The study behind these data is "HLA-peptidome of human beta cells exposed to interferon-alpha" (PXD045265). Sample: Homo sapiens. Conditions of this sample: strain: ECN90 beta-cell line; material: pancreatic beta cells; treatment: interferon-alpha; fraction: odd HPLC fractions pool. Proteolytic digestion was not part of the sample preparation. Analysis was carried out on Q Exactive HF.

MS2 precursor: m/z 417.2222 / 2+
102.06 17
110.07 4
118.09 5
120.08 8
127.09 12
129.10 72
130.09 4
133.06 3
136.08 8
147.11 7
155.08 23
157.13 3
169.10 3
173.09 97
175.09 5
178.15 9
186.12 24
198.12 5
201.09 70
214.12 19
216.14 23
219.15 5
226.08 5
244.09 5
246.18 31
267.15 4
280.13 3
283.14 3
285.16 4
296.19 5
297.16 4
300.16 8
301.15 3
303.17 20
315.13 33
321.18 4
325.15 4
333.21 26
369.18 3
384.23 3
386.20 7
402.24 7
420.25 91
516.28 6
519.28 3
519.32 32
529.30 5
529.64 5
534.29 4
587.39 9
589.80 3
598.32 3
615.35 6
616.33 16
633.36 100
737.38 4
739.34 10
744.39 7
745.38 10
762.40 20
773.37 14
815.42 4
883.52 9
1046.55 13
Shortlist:
  AENVSSKV - 99%
Modifications: none
Monoisotopic mass: 832.4290 Da
Matched intensity: 69%
Cleavages seen: 7 of 7
Source protein: Conserved oligomeric Golgi complex subunit 4 (COG4, Q9H9E3)
Position in protein: 105-112
Residues whose order the peaks leave open: none
Fragment ions: E immonium at 102.06; y(1)+ at 118.09; a(2)+ at 173.09; internal NV-CO at 186.12; internal SK-H2O at 198.12; b(2)+ at 201.09; internal NV at 214.12; internal SK at 216.14; internal EN-H2O at 226.08; internal EN at 244.09; y(2)+ at 246.18; internal NVS-H2O at 283.14; internal SSK-H2O at 285.16; internal NVS at 301.15; internal SSK at 303.17; b(3)+ at 315.13; y(3)+ at 333.21; y(4)-H2O+ at 402.24; y(4)+ at 420.25; y(5)+ at 519.32; y(6)-H2O+ at 615.35; y(6)-NH3+ at 616.33; y(6)+ at 633.36; y(7)-H2O+ at 744.39; y(7)-NH3+ at 745.38; y(7)+ at 762.40